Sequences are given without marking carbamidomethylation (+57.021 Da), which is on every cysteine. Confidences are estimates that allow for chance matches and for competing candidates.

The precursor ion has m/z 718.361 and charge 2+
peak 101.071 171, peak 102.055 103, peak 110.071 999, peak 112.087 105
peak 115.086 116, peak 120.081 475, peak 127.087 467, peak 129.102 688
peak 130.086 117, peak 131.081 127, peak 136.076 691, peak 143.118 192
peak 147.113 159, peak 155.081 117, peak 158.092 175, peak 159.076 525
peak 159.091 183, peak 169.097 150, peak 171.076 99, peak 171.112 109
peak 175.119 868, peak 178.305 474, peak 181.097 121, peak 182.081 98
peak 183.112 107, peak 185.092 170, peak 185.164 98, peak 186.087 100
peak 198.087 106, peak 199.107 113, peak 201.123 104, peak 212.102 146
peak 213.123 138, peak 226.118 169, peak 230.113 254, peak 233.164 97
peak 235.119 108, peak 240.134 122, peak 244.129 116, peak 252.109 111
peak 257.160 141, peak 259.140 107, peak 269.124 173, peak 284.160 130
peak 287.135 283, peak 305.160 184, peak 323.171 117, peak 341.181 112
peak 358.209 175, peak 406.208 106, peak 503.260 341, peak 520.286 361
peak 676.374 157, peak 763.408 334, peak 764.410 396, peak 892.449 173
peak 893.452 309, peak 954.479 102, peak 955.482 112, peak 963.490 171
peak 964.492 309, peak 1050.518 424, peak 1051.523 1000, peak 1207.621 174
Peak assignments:
175.119  y1 +R
520.286  y4 +PTF
676.374  y6 +GV
763.408  y7 +S
892.449  y8 +E
963.490  y9 +A
1050.518  y10 +S
159.076  b2 +TG
230.113  b3 +A
287.135  b4 +G
158.092  y1-NH3
305.160  y2-NH3
406.208  y3-NH3
503.260  y4-NH3
212.102  b3-H2O
269.124  b4-H2O
131.081  a2
259.140  a4
186.087  internal GAG
226.118  internal GVS-H2O
244.129  internal GVS
341.181  internal SGVP
102.055  immonium E
112.087  immonium R-NH3
120.081  immonium F
Best candidate: TGAGVSAESGVPTFR
How sure: near certain
Calculated monoisotopic mass: 1434.7103 Da
Share of listed intensity explained: 40%
Cleavage: one end was not made by the enzyme
Residues whose order the peaks leave open: T1-G2, G10-V11, P12-F14

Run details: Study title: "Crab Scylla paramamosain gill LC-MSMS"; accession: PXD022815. Organism(s): Scylla paramamosain. For digestion, trypsin was used. The instrument was Orbitrap Fusion Lumos, and the fragmentation method was HCD.